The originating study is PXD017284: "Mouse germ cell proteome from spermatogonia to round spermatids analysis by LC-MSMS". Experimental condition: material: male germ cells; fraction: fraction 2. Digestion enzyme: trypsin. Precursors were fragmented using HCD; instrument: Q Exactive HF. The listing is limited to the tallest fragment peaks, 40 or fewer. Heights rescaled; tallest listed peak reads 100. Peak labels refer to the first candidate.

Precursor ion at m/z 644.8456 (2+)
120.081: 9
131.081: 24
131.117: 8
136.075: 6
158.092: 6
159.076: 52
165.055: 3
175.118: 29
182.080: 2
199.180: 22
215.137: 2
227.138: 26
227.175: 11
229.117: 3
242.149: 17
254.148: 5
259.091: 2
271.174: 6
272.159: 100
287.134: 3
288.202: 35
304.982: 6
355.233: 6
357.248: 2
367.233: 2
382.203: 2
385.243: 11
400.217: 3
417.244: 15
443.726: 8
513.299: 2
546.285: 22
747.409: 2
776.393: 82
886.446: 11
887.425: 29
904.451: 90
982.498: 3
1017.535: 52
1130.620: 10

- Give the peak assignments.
  175.12 [y_1+], 288.20 [y_2+], 417.24 [y_3+], 546.29 [y_4+], 776.39 [y_6+], 904.45 [y_7+], 1017.54 [y_8+], 1130.62 [y_9+], 159.08 [b_2+], 272.16 [b_3+], 385.24 [b_4+], 513.30 [b_5+], 158.09 [y_1-NH3+], 271.17 [y_2-NH3+], 400.22 [y_3-NH3+], 886.45 [y_7-H2O+], 887.43 [y_7-NH3+], 443.73 [y_7-H2O++], 254.15 [b_3-H2O+], 367.23 [b_4-H2O+], 131.08 [a_2+], 357.25 [a_4+], 199.18 [int(LL-CO)], 227.18 [int(LL)], 229.12 [int(VE)], 242.15 [int(LQ)], 259.09 [int(EE)], 355.23 [int(LLQ)]

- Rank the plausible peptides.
  1. SALLQMVEELR | 99%